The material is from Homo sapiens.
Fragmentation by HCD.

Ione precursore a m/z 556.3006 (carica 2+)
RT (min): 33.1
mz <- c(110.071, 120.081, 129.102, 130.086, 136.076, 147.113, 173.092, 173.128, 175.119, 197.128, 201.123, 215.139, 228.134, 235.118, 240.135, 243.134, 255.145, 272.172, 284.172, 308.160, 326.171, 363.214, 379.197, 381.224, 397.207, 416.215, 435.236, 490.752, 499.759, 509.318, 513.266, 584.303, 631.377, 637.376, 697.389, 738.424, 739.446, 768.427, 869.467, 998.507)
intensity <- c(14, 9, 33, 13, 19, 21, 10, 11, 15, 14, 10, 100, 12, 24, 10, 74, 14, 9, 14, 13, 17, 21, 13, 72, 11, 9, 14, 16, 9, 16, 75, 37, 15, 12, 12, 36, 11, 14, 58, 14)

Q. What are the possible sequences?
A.
- LEMTQKPHK (0.99)

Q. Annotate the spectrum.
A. immonium H at 110.071 | y1-H2O at 129.102 | y1-NH3 at 130.086 | y1 at 147.113 | a2 at 215.139 | int(PH) at 235.118 | b2 at 243.134 | y2 at 284.172 | y3-H2O at 363.214 | y3 at 381.224 | y7(2+) at 435.236 | y8-H2O(2+) at 490.752 | y8(2+) at 499.759 | y4 at 509.318 | y5 at 637.376 | y6 at 738.424 | y7 at 869.467 | y8 at 998.507

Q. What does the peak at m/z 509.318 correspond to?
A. m/z 509.318 is labelled y4, which refers to the last 4 residues (KPHK), charge 1+.

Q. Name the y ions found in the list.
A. y1, y2, y3, y4, y5, y6, y7 and y8.

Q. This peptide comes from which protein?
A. Branched-chain-amino-acid aminotransferase, mitochondrial (BCAT2, O15382), residues 39 to 47.

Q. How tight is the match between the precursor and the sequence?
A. From the calculated m/z, 556.3001, an error of +1.0 ppm follows.